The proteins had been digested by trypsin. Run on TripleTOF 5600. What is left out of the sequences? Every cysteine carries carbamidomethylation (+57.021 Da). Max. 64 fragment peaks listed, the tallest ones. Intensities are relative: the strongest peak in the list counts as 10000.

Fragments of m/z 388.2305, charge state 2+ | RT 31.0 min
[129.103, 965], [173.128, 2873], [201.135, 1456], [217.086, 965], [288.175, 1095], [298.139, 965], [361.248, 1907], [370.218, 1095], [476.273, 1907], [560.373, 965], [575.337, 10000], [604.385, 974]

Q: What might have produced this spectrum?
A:
1. SLVDTLK, probability 0.95

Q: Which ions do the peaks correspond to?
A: 361.248 y3, 476.273 y4, 575.337 y5, 288.175 y5²⁺, 129.103 y1-H2O, 173.128 a2